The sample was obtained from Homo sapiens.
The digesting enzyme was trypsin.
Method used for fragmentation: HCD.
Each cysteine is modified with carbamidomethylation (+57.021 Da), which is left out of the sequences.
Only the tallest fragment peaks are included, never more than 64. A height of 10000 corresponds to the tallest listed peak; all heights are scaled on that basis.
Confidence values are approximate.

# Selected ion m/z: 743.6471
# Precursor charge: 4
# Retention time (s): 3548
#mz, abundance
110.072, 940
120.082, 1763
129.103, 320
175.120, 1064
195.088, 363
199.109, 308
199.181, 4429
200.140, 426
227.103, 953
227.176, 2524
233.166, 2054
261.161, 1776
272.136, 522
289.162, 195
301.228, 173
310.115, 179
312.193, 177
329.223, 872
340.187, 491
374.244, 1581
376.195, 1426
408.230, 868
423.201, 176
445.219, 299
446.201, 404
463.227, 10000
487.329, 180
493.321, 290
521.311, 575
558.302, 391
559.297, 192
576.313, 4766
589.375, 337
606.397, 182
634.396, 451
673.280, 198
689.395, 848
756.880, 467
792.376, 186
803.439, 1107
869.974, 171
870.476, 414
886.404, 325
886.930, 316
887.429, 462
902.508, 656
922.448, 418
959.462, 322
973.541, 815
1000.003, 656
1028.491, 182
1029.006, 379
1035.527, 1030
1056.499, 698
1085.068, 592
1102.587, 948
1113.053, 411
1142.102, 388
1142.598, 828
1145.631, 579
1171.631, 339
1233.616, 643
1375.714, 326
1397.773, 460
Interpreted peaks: y1 +R = 175.12 | y2 +N = 289.16 | y3 +S = 376.20 | y4 +S = 463.23 | y5 +L = 576.31 | y6 +L = 689.40 | y7 +N = 803.44 | y8 +V = 902.51 | y9 +A = 973.54 | y10 +E = 1102.59 | y11 +M = 1233.62 | y17++ = 959.46 | y19++ +GH = 1056.50 | y20++ +L = 1113.05 | b2 +LL = 227.18 | b3 +F = 374.24 | b4 +I = 487.33 | b5 +F = 634.40 | b12 = 1397.77 | b15++ +FGH = 869.97 | b17++ +ME = 1000.00 | b18++ +A = 1035.53 | b19++ +V = 1085.07 | b20++ +N = 1142.10 | y2-NH3 = 272.14 | y4-H2O = 445.22 | y4-NH3 = 446.20 | y5-H2O = 558.30 | a2 = 199.18 | GH internal = 195.09 | LF-CO internal = 233.17 | LF internal = 261.16 | GHD internal = 310.12 | FIF internal = 408.23 | LGHD internal = 423.20 | LFIF internal = 521.31 | immonium H = 110.07 | immonium F = 120.08 | b20++ M+1 = 1142.60
Candidate: LLFIFLLGHDIDFGHMEAVNLLSSNR
Est. probability: 0.99
Modifications: none; Elemental formula: C137H211N35O37S; Calculated monoisotopic mass: 2970.5426 Da; Precursor mass error: +5.6 ppm; Protein match: AP-2 complex subunit alpha-2 (AP2A2, O94973); Species: Homo sapiens; Observed mass: 2970.559 Da